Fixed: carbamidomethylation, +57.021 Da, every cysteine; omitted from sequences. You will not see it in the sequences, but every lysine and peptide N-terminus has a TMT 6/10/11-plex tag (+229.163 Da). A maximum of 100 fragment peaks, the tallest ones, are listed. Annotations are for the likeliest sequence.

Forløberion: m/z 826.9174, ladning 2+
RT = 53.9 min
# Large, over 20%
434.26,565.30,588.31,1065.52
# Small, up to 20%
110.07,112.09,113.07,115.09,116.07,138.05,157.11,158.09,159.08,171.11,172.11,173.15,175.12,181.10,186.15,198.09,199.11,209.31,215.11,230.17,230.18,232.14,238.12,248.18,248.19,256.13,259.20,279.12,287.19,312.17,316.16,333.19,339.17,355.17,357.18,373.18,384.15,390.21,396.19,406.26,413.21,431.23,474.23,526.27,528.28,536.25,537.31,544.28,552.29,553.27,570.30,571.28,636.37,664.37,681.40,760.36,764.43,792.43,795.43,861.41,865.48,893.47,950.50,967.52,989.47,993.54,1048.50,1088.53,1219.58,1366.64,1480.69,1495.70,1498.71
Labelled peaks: 112.09 imm. R-NH3; 157.11 y1-H2O; 158.09 y1-NH3; 159.08 int TG; 171.11 int PT-CO; 175.12 y1; 181.10 int PT-H2O; 199.11 int PT; 215.11 y2-NH3; 230.17 cleaved tag; 232.14 y2; 238.12 int PTG-H2O; 256.13 int PTG; 259.20 a1; 279.12 int FM; 287.19 b1; 316.16 y3-NH3; 333.19 y3; 357.18 int PTGT; 373.18 y4-NH3; 390.21 y4; 406.26 a2; 434.26 b2; 474.23 y5-NH3; 537.31 a3; 565.30 b3; 570.30 y6-H2O; 571.28 y6-NH3; 588.31 y6; 636.37 a4; 664.37 b4; 760.36 y8; 764.43 a5; 792.43 b5; 861.41 y9; 865.48 a6; 893.47 b6; 950.50 b7; 989.47 y10; 1048.50 b8-NH3; 1065.52 b8; 1088.53 y11; 1219.58 y12; 1366.64 y13
Ranking:
- GFMVQTGDPTGTGR - 0.99
PTMs: only the fixed ones | Monoisotopic mass: 1651.8191 Da | Share of listed intensity explained: 82% | Bond coverage: 12 of 13 | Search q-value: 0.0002 | Protein match: Peptidyl-prolyl cis-trans isomerase-like 3 (PPIL3, Q9H2H8) | Position in protein: 48-61 | Precursor neutral mass: 1651.820 Da | Order not shown by the fragments: P9-T10

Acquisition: Species sampled: Homo sapiens. Sample details: run type: fraction series; material: cells; fraction: 5. Digest: trypsin. These are HCD spectra acquired on Q Exactive HF.